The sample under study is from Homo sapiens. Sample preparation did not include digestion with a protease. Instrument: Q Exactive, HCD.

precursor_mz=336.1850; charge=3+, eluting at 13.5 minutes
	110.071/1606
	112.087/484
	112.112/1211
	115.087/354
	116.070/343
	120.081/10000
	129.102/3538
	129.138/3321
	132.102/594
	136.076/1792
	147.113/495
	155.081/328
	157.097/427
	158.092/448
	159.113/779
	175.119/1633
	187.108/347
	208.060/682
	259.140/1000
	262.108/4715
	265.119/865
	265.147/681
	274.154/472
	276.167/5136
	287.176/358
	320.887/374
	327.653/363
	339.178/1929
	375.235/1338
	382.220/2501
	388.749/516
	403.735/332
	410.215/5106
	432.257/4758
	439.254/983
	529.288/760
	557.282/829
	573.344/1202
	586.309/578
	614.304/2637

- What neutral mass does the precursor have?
  Evaluating 3 × (m/z − 1.00728) gives 1005.533 Da.

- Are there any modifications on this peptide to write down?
  No.

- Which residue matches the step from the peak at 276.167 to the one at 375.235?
  The gap amounts to 99.068; the matching residue is valine (V) at residue mass 99.068.

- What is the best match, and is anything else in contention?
  1. EARAFGVTR 0.99

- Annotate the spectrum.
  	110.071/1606 none
	112.087/484 imm. R-NH3
	112.112/1211 none
	115.087/354 none
	116.070/343 none
	120.081/10000 imm. F
	129.102/3538 internal-GV-CO
	129.138/3321 none
	132.102/594 none
	136.076/1792 none
	147.113/495 none
	155.081/328 none
	157.097/427 internal-GV
	158.092/448 y1-NH3
	159.113/779 none
	175.119/1633 y1
	187.108/347 none
	208.060/682 none
	259.140/1000 y2-NH3
	262.108/4715 none
	265.119/865 none
	265.147/681 none
	274.154/472 none
	276.167/5136 y2
	287.176/358 none
	320.887/374 none
	327.653/363 none
	339.178/1929 b3-H2O
	375.235/1338 y3
	382.220/2501 none
	388.749/516 none
	403.735/332 y7^2
	410.215/5106 b4-H2O
	432.257/4758 y4
	439.254/983 y8^2
	529.288/760 none
	557.282/829 b5-H2O
	573.344/1202 none
	586.309/578 none
	614.304/2637 b6-H2O

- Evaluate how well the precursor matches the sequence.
  Calculated m/z: 336.1858; error: -2.4 ppm.

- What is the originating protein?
  DNA polymerase eta (POLH, Q9Y253), residues 53 to 61.

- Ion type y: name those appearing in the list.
  y1, y2, y3, y4, y7 and y8.